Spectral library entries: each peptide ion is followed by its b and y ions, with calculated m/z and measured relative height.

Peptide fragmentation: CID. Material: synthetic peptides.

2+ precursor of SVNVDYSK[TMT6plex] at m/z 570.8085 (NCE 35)
pk 187.108 5 b2
pk 301.151 24 b3
pk 371.203 2 y4^2+
pk 376.276 84 y1
pk 400.219 43 b4
pk 420.737 3 y5^2+
pk 463.308 93 y2
pk 477.758 68 y6^2+
pk 515.246 56 b5
pk 527.293 29 y7^2+
pk 626.371 48 y3
pk 678.309 41 b6
pk 741.398 100 y4
pk 765.341 27 b7
pk 840.466 15 y5
pk 954.509 8 y6

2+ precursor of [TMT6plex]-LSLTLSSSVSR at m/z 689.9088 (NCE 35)
pk 262.151 5 y2
pk 343.254 44 b1
pk 361.219 8 y3
pk 368.203 2 y7^2+
pk 418.727 8 y8^2+
pk 430.286 39 b2
pk 448.251 8 y4
pk 475.269 6 y9^2+
pk 518.785 6 y10^2+
pk 535.283 12 y5
pk 543.370 54 b3
pk 622.315 43 y6
pk 644.418 50 b4
pk 735.400 31 y7
pk 757.502 35 b5
pk 836.447 88 y8
pk 844.534 22 b6
pk 931.566 12 b7
pk 949.531 34 y9
pk 1018.598 25 b8
pk 1036.563 100 y10
pk 1117.667 18 b9
pk 1204.699 21 b10

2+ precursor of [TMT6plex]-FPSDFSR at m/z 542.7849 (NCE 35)
pk 175.119 6 y1
pk 377.239 30 b1
pk 409.219 91 y3
pk 524.246 3 y4
pk 561.323 3 b3
pk 676.350 100 b4
pk 708.331 44 y6
pk 823.419 10 b5
pk 910.451 9 b6

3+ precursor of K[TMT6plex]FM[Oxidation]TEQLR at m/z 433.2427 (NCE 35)
pk 175.119 18 y1
pk 253.170 3 b2^2+
pk 273.156 3 y4^2+
pk 288.203 8 y2
pk 323.680 15 y5^2+
pk 326.688 58 b3^2+
pk 377.212 49 b4^2+
pk 397.197 91 y6^2+
pk 416.262 37 y3
pk 441.733 11 b5^2+
pk 470.731 11 y7^2+
pk 505.334 100 b2
pk 505.763 35 b6^2+
pk 545.304 25 y4
pk 562.305 25 b7^2+
pk 646.352 69 y5
pk 652.369 6 b3
pk 793.387 2 y6

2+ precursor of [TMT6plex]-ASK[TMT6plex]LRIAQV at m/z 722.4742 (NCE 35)
pk 301.207 4 b1
pk 388.239 2 b2
pk 429.794 1 b4^2+
pk 507.845 27 b5^2+
pk 528.858 2 y7^2+
pk 564.387 9 b6^2+
pk 572.374 6 y8^2+
pk 586.367 11 y5
pk 599.905 29 b7^2+
pk 663.935 100 b8^2+
pk 699.451 15 y6
pk 745.497 5 b3
pk 858.581 4 b4
pk 1014.682 1 b5
pk 1056.709 4 y7
pk 1127.766 1 b6
pk 1143.741 12 y8
pk 1198.804 3 b7

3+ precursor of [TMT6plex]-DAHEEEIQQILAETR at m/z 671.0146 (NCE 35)
pk 203.108 1 y3^2+
pk 238.627 2 y4^2+
pk 276.167 14 y2
pk 277.150 3 b3^2+
pk 295.169 1 y5^2+
pk 341.672 8 b4^2+
pk 345.197 4 b1
pk 405.209 11 y3
pk 406.193 20 b5^2+
pk 415.740 3 y7^2+
pk 416.234 3 b2
pk 470.714 61 b6^2+
pk 476.246 36 y4
pk 479.769 4 y8^2+
pk 527.256 39 b7^2+
pk 536.311 3 y9^2+
pk 553.293 11 b3
pk 589.330 54 y5
pk 591.285 58 b8^2+
pk 600.833 5 y10^2+
pk 655.315 100 b9^2+
pk 682.336 5 b4
pk 702.414 30 y6
pk 711.857 36 b10^2+
pk 729.875 5 y12^2+
pk 768.399 22 b11^2+
pk 798.405 1 y13^2+
pk 803.917 20 b12^2+
pk 811.378 6 b5
pk 830.473 34 y7
pk 833.923 8 y14^2+
pk 868.439 21 b13^2+
pk 918.962 10 b14^2+
pk 940.421 10 b6
pk 958.532 22 y8
pk 1053.505 14 b7
pk 1071.616 6 y9
pk 1181.564 4 b8
pk 1200.658 2 y10
pk 1309.622 1 b9

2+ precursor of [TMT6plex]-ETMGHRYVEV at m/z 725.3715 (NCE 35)
pk 247.129 1 y2
pk 359.213 15 b1
pk 393.194 4 b5^2+
pk 460.260 9 b2
pk 471.245 28 b6^2+
pk 509.261 2 y4
pk 546.269 3 y9^2+
pk 552.777 23 b7^2+
pk 591.301 12 b3
pk 602.311 45 b8^2+
pk 648.322 19 b4
pk 665.362 11 y5
pk 666.832 100 b9^2+
pk 785.381 10 b5
pk 802.421 10 y6
pk 859.442 15 y7
pk 941.482 2 b6
pk 990.483 12 y8
pk 1091.530 27 y9
pk 1104.546 1 b7
pk 1203.614 3 b8